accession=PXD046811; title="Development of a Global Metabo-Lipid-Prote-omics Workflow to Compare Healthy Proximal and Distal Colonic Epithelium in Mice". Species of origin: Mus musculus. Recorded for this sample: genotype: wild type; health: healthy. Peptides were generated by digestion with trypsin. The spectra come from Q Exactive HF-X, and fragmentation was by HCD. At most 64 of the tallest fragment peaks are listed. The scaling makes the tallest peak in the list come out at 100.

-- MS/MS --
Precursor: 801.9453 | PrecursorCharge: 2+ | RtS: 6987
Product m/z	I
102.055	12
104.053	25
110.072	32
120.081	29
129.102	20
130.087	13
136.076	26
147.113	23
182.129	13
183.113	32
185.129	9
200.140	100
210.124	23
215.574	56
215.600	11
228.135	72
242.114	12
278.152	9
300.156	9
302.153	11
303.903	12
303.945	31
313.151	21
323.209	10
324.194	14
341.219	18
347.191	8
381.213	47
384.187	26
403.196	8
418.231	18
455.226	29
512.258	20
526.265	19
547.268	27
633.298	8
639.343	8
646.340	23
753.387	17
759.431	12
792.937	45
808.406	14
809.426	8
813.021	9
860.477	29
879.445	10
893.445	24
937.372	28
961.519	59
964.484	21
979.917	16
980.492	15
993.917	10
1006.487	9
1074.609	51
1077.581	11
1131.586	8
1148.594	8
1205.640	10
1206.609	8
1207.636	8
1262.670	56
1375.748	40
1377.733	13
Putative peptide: QVIGMLTTLVEAAEK (0.99)
PTMs: none | Chemical formula: C70H123N17O23S | Error: +3.9 ppm | Cleavages seen: 12 of 14 | Source protein: Epiplakin (Eppk1, Q8R0W0) | Position in protein: 1508-1522 | Organism: Mus musculus
Marked peaks: y1 = 147.11, y3 = 347.19, y4 = 418.23, y5 = 547.27, y6 = 646.34, y7 = 759.43, y8 = 860.48, y9 = 961.52, y10 = 1074.61, y11 = 1205.64, y12 = 1262.67, y13 = 1375.75, b2 = 228.14, b3 = 341.22, y1-H2O = 129.10, y1-NH3 = 130.09, b2-H2O = 210.12, b3-H2O = 323.21, b3-NH3 = 324.19, b4-NH3 = 381.21, b5-NH3 = 512.26, a2 = 200.14, prec-H2O++ = 792.94, int VEA = 300.16, int IGM = 302.15, Imm-E = 102.06, Imm-M = 104.05